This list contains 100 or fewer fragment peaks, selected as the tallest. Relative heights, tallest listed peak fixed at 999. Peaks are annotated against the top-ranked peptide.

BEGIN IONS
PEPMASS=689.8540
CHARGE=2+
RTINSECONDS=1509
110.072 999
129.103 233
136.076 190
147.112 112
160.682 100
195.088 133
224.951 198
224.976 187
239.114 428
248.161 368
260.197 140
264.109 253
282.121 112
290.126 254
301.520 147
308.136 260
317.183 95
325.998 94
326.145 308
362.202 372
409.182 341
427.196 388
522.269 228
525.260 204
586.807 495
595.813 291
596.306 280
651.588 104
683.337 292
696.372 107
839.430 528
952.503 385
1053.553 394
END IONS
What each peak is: y1 at 147.112, y2 at 248.161, y3 at 362.202, y4 at 525.260, y5 at 596.306, y6 at 683.337, y8 at 839.430, y9 at 952.503, y10 at 1053.553, y11 2+ at 595.813, b3 at 326.145, b4 at 427.196, b7 at 696.372, y1-H2O at 129.103, y11-H2O 2+ at 586.807, b3-H2O at 308.136, b4-H2O at 409.182, b5-H2O at 522.269, internal TH at 239.114, immonium H at 110.072, immonium Y at 136.076
ID: STHTLGVSAYNTK
Chance of being right: 0.99
Could also be: none
Modified residues: none; Precursor error: +3.3 ppm; Intensity explained: 80%; Bond coverage: 10 of 12; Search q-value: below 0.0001; Measured neutral mass: 1377.693 Da; Order taken from the database: S1-T2, G6-V7

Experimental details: The sample originates from Streptomyces peucetius subsp. caesius. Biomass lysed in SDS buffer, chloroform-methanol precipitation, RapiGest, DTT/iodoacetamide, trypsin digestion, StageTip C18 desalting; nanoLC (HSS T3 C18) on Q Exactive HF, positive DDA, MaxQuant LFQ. Protease used: trypsin. Instrument and fragmentation method: Q Exactive HF, HCD.